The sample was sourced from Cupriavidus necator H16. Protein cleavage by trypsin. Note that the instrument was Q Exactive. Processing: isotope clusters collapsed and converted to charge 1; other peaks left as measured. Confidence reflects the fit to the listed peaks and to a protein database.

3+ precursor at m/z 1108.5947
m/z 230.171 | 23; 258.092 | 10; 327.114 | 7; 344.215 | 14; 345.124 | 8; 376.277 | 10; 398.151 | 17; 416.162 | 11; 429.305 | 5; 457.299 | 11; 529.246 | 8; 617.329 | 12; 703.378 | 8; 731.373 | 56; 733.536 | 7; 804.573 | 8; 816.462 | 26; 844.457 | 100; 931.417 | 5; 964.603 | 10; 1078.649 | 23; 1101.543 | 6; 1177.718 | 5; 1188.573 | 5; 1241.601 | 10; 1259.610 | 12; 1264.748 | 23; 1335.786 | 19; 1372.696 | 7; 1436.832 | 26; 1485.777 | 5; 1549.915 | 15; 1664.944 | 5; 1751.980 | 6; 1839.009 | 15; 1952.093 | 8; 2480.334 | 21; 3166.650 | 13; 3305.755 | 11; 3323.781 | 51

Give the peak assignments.
y1 +K(+229.16)	376.277
y2 +K(+229.16)	733.536
y3 +A	804.573
y4 +C(+57.02)	964.603
y5 +N	1078.649
y6 +V	1177.718
y7 +S	1264.748
y8 +A	1335.786
y9 +T	1436.832
y10 +I	1549.915
y11 +D	1664.944
y12 +S	1751.980
y13 +S	1839.009
y14 +L	1952.093
y19	2480.334
b1 +(+229.16)-N	344.215
b2 +L	457.299
b3 +C(+57.02)	617.329
b4 +N	731.373
b5 +I	844.457
b7 +PC(+57.02)	1101.543
b8 +S	1188.573
b9 +A	1259.610
b10 +L	1372.696
b11 +L	1485.777
b9-H2O	1241.601
a2	429.305
a4	703.378
a5	816.462
prec	3323.781
internal PC(+57.02)	258.092
internal PC(+57.02)S-H2O	327.114
internal PC(+57.02)S	345.124
internal PC(+57.02)SA	416.162
internal PC(+57.02)SAL	529.246
whole tag	230.171

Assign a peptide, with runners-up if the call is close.
(+229.16)-NLC(+57.02)NIPC(+57.02)SALLSSDITASVNC(+57.02)AK(+229.16)K(+229.16)
Conf.: 0.99

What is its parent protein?
Lysozyme C (LYZ, P00698, Gallus gallus), residues 92 to 115.

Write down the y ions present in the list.
y1, y2, y3, y4, y5, y6, y7, y8, y9, y10, y11, y12, y13, y14 and y19.

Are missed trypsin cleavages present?
Missed sites: 1, after K23.